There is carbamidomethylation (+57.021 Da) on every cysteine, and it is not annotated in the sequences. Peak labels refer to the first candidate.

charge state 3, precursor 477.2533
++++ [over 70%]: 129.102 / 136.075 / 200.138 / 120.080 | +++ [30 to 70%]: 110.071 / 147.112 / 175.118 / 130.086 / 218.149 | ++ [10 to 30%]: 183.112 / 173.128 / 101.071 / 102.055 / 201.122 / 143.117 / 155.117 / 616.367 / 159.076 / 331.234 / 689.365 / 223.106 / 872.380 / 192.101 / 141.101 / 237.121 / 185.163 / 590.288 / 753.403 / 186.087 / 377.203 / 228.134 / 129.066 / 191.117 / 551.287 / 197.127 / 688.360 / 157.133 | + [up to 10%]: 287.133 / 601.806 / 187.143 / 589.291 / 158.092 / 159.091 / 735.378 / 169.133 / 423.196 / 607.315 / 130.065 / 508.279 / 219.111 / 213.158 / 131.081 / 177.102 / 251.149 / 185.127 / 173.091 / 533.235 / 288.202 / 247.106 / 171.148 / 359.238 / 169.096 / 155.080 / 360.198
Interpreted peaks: immonium Q (101.071); immonium H (110.071); y1-H2O (129.102); y1-NH3 (130.086); immonium Y (136.075); y1 (147.112); a2 (200.138); y2-NH3 (201.122); y2 (218.149); b2 (228.134); internal TGQ (287.133); y3 (331.234); internal HGLD (423.196); y10++ (551.287); y11++ (601.806); y6 (616.367)
What it could be:
- NLTGQYHGLDIAK [secure, 99%]
Modifications: none; Formula: C63H100N18O20; Calculated mass: 1428.7361 Da; Bonds covered: 6 of 12; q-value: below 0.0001; From protein: glutamate synthase (ferredoxin) (GltX, B7GAZ5); Taxon: Phaeodactylum tricornutum; Precursor neutral mass: 1428.738 Da; Order not shown by the fragments: N1-L2, G4-H7, G8-D10

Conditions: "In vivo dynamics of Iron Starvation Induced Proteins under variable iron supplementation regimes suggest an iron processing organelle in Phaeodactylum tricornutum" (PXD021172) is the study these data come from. Source organism: Phaeodactylum tricornutum. Experimental condition: material: cells. Protein cleavage by trypsin. Spectra were acquired on Q Exactive Plus.